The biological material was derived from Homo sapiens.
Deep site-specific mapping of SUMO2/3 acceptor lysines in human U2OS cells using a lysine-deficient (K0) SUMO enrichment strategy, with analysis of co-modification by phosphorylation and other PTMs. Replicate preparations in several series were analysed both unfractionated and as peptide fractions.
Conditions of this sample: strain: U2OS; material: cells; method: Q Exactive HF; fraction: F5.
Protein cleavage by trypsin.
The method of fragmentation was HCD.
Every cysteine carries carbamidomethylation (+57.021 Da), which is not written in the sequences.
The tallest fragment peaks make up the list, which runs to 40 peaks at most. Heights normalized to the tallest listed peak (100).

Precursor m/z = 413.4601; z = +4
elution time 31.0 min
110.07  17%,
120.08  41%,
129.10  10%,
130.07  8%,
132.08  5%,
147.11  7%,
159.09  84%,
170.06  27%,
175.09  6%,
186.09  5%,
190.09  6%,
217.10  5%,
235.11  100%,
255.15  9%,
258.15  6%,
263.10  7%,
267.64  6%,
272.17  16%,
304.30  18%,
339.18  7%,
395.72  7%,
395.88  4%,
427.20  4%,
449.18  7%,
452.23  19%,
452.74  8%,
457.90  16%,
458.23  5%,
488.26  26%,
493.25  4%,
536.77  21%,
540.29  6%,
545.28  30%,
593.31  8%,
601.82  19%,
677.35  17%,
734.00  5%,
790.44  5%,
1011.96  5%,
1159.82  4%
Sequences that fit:
#1 DFWLNANLHQHQK 99%
Mods: none
Chemical formula: C75H107N23O20
Calculated monoisotopic mass: 1649.8063 Da
Precursor error: +3.0 ppm
Intensity explained: 72%
Bonds covered: 9 of 12
Protein: Zinc finger protein 132 (ZNF132, P52740)
Protein positions: 150-162
Taxon: Homo sapiens
Residues whose order the peaks leave open: D1-F2, Q10-Q12
Interpreted peaks: a_2 at 235.11, Imm-W at 159.09, Imm-F at 120.08, y_9²⁺ at 545.28, y_8²⁺ at 488.26, y_9-NH3²⁺ at 536.77, y_10²⁺ at 601.82, Imm-H at 110.07, y_5 at 677.35, y_1-H2O at 129.10, y_7²⁺ at 452.74, y_10-NH3²⁺ at 593.31, b_3 at 449.18, b_2 at 263.10, y_6²⁺ at 395.72, y_1 at 147.11, y_5²⁺ at 339.18, y_2-NH3 at 258.15, y_4 at 540.29, internal NA at 186.09, y_6 at 790.44